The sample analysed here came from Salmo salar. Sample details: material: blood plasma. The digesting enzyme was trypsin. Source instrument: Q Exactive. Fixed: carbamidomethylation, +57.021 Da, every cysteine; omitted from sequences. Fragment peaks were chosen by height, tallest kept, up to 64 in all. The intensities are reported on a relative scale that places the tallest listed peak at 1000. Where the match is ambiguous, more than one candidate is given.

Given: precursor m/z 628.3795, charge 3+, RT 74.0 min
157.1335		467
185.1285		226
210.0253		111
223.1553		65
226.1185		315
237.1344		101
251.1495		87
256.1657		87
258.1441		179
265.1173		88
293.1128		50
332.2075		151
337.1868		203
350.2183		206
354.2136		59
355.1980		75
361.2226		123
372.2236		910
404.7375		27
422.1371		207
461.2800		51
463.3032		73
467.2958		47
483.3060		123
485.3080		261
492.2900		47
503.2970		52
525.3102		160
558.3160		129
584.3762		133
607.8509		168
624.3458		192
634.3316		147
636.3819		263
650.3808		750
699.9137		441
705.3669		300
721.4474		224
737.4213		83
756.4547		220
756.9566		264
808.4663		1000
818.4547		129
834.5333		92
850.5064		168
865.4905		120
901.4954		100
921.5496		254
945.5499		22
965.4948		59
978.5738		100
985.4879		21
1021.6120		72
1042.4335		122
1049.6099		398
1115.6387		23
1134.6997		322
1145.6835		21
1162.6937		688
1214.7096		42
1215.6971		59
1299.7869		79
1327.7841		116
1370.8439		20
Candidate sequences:
  ALAARPLDIQLHVLPQK [99%]
Modified residues: none | Elemental formula: C86H147N25O22 | Mass error: +0.8 ppm | Matched intensity: 69% | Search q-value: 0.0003 | Protein's organism: Salmo salar | Residues the ladder does not order: A1-L2, A4-R5, P6-D8, P15-K17
Matched peaks:
mz,ion
157.1335,a2
185.1285,b2
223.1553,int. LH-CO
226.1185,int. PQ
237.1344,int. HV
251.1495,int. LH
256.1657,b3
258.1441,y2-NH3
350.2183,int. LHV
354.2136,y3-H2O
355.1980,y3-NH3
361.2226,y6^2+
372.2236,y3
404.7375,b8^2+
461.2800,b9^2+
463.3032,int. LHVL
467.2958,y4-H2O
483.3060,b5
485.3080,y4
492.2900,int. IQLH
525.3102,b10^2+
584.3762,y5
650.3808,b12^2+
699.9137,b13^2+
756.4547,b14^2+
756.9566,b14^2+ iso1
808.4663,b8
921.5496,b9
945.5499,y8-NH3
1021.6120,a10
1049.6099,b10
1134.6997,a11
1162.6937,b11
Likely interfering peptide: EYM[Oxidation]IAMQSLR (2+, m/z 629.30): b2 293.1128, y4 503.2970, y5 634.3316, y6 705.3669, y7 818.4547, y8 965.4948